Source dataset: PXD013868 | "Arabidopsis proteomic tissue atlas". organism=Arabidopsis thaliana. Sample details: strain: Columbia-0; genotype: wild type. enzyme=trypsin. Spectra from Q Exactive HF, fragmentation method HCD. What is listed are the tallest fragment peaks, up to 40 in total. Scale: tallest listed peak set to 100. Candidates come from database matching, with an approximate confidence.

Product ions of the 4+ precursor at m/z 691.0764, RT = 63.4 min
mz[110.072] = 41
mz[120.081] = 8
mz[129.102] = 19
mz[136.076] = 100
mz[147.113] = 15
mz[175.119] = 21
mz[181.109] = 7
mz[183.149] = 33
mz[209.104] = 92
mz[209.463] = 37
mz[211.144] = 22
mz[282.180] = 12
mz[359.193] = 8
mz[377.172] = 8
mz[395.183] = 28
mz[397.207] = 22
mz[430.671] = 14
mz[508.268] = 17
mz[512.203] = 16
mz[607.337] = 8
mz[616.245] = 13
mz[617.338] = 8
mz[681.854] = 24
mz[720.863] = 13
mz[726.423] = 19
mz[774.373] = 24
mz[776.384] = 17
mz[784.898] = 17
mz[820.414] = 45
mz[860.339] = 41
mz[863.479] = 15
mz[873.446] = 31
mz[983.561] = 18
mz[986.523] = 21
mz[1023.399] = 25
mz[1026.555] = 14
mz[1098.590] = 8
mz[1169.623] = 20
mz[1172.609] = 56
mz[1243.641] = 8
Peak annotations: 175.119 y1 +R; 726.423 y6; 863.479 y7 +H; 1026.555 y8 +Y; 720.863 y12++; 784.898 y13++ +Q; 820.414 y14++ +A; 860.339 b8; 430.671 b8++; 1023.399 b9 +Y; 512.203 b9++; 776.384 y13-NH3++; 110.072 imm(H); 136.076 imm(Y)
Ranking:
1. M[Oxidation]PHGGSYNYVAQEDGIYHSTLIHR 90%
Precursor mass error: +1.8 ppm
Cleavages seen: 9 of 23
Order taken from the database: M1-N8, E13-I16, S19-H23
Probably co-isolated: HAWIVGNGLEER (2+, m/z 690.85): 209.104 b2; 395.183 b3; 508.268 b4; 607.337 b5; 774.373 y7; 873.446 y8; 986.523 y9; 1172.609 y10; 1243.641 y11